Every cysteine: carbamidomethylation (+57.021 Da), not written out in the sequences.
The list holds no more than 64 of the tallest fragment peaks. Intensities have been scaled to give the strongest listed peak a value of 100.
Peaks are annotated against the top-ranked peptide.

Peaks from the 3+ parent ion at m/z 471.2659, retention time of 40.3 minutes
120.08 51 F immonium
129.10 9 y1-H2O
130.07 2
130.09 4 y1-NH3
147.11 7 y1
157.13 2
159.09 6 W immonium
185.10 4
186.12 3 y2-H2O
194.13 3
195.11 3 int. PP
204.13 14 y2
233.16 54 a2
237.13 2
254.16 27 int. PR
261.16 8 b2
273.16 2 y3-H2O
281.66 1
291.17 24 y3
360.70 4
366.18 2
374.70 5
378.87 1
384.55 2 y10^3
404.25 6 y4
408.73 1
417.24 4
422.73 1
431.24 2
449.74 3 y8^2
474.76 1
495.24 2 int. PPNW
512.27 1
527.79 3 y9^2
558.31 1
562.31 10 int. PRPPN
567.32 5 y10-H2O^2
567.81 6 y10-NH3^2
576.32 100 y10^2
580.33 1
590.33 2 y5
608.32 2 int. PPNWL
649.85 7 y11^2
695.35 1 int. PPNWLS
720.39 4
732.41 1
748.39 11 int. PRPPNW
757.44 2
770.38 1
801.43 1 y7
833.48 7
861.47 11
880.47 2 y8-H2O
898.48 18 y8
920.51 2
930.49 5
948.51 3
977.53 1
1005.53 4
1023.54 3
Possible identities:
  LFPRPPNWLSGK (0.99)
Mods: none
Chemical formula: C68H102N18O15
Calculated monoisotopic mass: 1410.7772 Da
Mass error: -0.9 ppm
Explained intensity: 83%
Cleavages seen: 10 of 11

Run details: Experimental condition: run type: standard. Fragmentation = HCD. The sample consists of synthetic peptides.